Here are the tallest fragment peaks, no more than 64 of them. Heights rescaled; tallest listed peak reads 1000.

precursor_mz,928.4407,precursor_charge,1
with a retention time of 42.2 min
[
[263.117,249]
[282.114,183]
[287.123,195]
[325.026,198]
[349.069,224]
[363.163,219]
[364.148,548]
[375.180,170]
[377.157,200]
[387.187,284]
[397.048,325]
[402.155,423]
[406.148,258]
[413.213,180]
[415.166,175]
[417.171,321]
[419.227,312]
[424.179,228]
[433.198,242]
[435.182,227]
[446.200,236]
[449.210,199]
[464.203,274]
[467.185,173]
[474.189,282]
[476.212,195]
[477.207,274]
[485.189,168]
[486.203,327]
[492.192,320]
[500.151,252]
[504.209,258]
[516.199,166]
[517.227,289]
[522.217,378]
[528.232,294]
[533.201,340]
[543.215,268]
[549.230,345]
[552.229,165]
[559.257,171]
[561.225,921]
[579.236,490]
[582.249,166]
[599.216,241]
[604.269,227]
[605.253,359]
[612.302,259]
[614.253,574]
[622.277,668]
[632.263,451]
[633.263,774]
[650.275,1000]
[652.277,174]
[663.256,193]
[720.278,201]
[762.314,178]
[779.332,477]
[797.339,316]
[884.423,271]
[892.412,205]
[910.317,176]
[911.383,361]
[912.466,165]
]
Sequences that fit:
1. TFDASGAFL, probability 0.99
Precursor mass error: -0.4 ppm
Share of listed intensity explained: 32%
Source protein: GRB10-interacting GYF protein 1 (GIGYF1, O75420)
Species: Homo sapiens
Observed mass: 927.433 Da
Residues the ladder does not order: T1-D3
Assigned peaks:
b7: 650.275
b6-H2O: 561.225
a7: 622.277
b3: 364.148
b6: 579.236
b8-H2O: 779.332
b7-H2O: 632.263
b5: 522.217
b4-H2O: 417.171
b8: 797.339
b5-H2O: 504.209
b4: 435.182
internal SGAF: 363.163

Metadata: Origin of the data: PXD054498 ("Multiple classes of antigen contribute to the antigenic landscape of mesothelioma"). Species of origin: Homo sapiens. The sample: material: pleural effusion cells; clinical group: epithelioid malignant pleural mesothelioma; extract: HLA class I peptides (W6/32 immunoprecipitation). Digestion protocol: none (no protease). What were the spectra measured on? Bruker Daltonics timsTOF series.